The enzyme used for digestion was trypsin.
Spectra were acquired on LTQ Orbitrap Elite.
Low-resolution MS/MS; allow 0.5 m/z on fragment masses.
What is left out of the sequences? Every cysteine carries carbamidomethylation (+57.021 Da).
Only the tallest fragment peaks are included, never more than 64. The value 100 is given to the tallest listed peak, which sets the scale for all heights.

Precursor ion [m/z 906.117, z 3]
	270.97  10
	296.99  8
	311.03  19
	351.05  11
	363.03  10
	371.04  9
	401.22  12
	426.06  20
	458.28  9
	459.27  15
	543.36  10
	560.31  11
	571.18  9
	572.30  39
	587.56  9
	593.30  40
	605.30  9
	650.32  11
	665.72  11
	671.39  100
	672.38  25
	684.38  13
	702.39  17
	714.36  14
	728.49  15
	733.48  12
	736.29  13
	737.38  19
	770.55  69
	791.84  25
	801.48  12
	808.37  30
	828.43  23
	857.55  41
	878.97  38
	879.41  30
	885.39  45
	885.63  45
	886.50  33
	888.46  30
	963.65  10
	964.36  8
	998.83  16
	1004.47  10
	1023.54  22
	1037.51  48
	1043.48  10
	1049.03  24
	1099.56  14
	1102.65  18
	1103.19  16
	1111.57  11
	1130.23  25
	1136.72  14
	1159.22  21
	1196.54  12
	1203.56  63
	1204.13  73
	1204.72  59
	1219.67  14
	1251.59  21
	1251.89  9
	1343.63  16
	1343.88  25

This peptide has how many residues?
23 residues long.

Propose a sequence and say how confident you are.
YM[+15.9949]DSYDIVLEKDETLDVVNGLLR (confidence 0.99)

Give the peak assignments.
  671.39 y6
  770.55 y7
  1203.56 y21++
  885.63 y8
  857.55 y15++
  572.30 y5
  886.50 y8 isotope
  1130.23 b19++
  1343.88 y12
  1023.54 b17++
  426.06 b3
  311.03 b2
  1102.65 y19++
  998.83 y9
  1099.56 y10
  401.22 y3
  963.65 y17++
  458.28 y4
  605.30 y16+++

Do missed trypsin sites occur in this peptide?
1: after K11.

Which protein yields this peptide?
7-methylguanosine phosphate-specific 5'-nucleotidase (Nt5c3b, Q3UFY7), residues 264 to 286.

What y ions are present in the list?
y3, y4, y5, y6, y7, y8, y9, y10, y12, y15, y16, y17, y19 and y21.

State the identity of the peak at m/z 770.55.
The signal at m/z 770.55 corresponds to y7, namely the last 7 residues (VVNGLLR), charge 1+.